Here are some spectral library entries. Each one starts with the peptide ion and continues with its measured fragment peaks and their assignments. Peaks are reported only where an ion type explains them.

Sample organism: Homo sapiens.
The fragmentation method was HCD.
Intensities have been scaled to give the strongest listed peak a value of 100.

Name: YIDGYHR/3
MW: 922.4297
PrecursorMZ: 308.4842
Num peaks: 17
110.072 6 imm. H
136.076 100 imm. Y
145.061 1 DG-CO internal
173.057 1 DG internal
175.120 17 y1
201.124 6 ID-CO internal
229.120 6 ID internal
249.160 26 a2
266.636 5 y4++
294.170 4 y2-H2O
312.179 25 y2
324.150 4 y5++
380.693 2 y6++
475.244 7 y3
532.264 27 y4
629.286 4 y5-H2O
647.292 30 y5
P(correct): 0.99

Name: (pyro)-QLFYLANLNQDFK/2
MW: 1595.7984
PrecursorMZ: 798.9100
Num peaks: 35
120.081 46 imm. F
129.102 4 y1-H2O
130.086 3 y1-NH3
136.076 100 imm. Y
147.113 7 y1
186.087 2 AN internal
228.134 3 NL internal
243.109 3 NQ internal
277.154 6 y2-NH3
283.144 12 FY-CO internal
294.181 16 y2
299.171 5 LAN internal
311.139 5 FY internal
344.196 9 a3
358.135 5 NQD internal
372.191 55 b3
409.208 10 y3
471.220 3 LNQD internal
507.260 27 a4
519.255 4 y4-H2O
520.240 6 y4-NH3
535.255 50 b4
634.283 5 y5-NH3
648.339 14 b5
651.308 26 y5
719.376 4 b6
764.393 18 y6
861.409 7 y7-NH3
878.436 42 y7
932.448 12 y8-NH3
946.505 5 b8
949.472 73 y8
1045.533 5 y9-NH3
1062.557 31 y9
1225.624 5 y10
P(correct): 0.99

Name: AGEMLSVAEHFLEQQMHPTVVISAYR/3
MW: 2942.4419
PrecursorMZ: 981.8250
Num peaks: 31
110.073 12 imm. H
175.120 5 y1
258.111 25 b3
318.115 6 GEM internal
389.152 16 b4
474.242 8 a5
496.257 8 y4
502.237 9 b5
571.260 5 b6-H2O
571.824 7 y10++
609.340 7 y5
670.327 6 b7-H2O
708.414 11 y6
886.468 8 y15++
896.128 6 y23+++
908.528 6 y8
960.004 14 y16++
969.960 13 b17++
1005.581 100 y9
1025.479 8 b10
1028.536 22 y17++
1093.058 14 y18++
1128.575 39 y19++
1142.642 20 y10
1178.112 15 y20++
1221.635 31 y21++
1273.679 9 y11
1278.176 9 y22++
1285.635 6 b12
1414.675 7 b13
1801.841 8 b16
P(correct): 0.99

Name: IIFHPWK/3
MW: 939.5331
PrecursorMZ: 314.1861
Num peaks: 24
110.072 24 imm. H
120.082 21 imm. F
129.103 9 y1-H2O
130.087 6 y1-NH3
147.114 7 y1
199.182 40 a2
215.627 6 y3++
227.177 5 b2
233.166 37 IF-CO internal
235.120 16 HP internal
257.141 15 FH-CO internal
261.161 8 IF internal
285.136 67 FH internal
316.165 2 y2-NH3
333.194 24 y2
357.691 14 y5++
398.221 19 IFH internal
412.237 5 y3-H2O
414.234 12 y6++
421.201 3 HPW internal
430.247 100 y3
549.296 32 y4-H2O
567.307 17 y4
714.376 15 y5
P(correct): 0.99

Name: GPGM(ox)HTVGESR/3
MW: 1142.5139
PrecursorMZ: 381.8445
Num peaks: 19
110.071 13 imm. H
127.087 66 a2
155.081 17 b2
175.119 4 y1
239.113 4 HT internal
245.123 5 y2-NH3
262.151 48 y2
362.838 28 y10+++
375.842 12 parent-H2O+++
384.193 28 y7-H2O++
393.199 39 y7++
432.201 4 b5-CH4SO
448.215 100 y4
463.228 22 y9-CH4SO++
486.222 28 y9-H2O++
495.227 35 y9++
547.285 47 y5
648.331 32 y6
785.385 12 y7
P(correct): 0.99